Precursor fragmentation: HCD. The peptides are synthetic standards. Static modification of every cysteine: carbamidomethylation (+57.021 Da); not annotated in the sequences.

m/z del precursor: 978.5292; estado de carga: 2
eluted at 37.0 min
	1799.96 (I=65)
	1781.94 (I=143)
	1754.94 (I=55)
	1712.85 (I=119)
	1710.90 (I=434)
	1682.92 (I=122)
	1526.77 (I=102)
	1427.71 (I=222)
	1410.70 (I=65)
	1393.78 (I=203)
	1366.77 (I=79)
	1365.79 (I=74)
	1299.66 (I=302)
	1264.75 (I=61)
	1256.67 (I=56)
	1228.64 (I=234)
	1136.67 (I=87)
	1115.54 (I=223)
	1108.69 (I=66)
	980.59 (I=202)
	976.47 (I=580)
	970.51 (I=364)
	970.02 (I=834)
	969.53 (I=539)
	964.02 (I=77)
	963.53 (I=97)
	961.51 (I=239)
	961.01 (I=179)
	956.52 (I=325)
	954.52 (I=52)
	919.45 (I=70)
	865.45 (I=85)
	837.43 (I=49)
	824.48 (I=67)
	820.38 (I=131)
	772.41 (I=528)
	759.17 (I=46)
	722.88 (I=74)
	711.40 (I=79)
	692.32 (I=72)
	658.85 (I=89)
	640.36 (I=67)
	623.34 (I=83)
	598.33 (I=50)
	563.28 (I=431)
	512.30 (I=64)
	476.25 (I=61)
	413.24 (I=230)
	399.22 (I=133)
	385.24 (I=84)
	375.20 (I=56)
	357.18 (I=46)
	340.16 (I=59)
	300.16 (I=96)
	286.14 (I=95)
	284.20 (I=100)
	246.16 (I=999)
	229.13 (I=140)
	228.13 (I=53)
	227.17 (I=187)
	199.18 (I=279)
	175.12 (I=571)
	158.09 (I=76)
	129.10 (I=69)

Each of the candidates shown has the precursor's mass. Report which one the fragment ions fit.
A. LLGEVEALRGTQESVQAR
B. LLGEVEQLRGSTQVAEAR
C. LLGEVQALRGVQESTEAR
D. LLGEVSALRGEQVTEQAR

LLGEVQALRGVQESTEAR, labeled C. How many b and y ions match? 11 for A, 12 for B, 26 for C and 11 for D.

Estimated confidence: high, 99%
Annotated peaks: 246.16 is y2, 970.02 is precursor-NH3++, 976.47 is y9, 175.12 is y1, 969.53 is precursor-H2O++, 772.41 is y14++, 1710.90 is b16, 563.28 is y5, 1299.66 is y12-NH3, 199.18 is a2, 1228.64 is y11-NH3, 413.24 is b4, 1115.54 is y10-NH3, 1427.71 is y13-NH3, 1393.78 is b13, 980.59 is b9, 227.17 is b2, 1781.94 is b17, 229.13 is y2-NH3, 399.22 is int. LGEV, 820.38 is y7, 1712.85 is y16-NH3, 1526.77 is y14-NH3, 284.20 is b3, 300.16 is int. LGE, 286.14 is int. GEV, 658.85 is y12++, 1136.67 is b11, 865.45 is y16++, 385.24 is a4, 711.40 is b7, 158.09 is y1-NH3, 722.88 is y13++, 1365.79 is a13, 692.32 is y6, 919.45 is y8, 640.36 is b6, 824.48 is b8, 512.30 is b5, 476.25 is y4, 1264.75 is b12, 375.20 is y3, 228.13 is int. VQ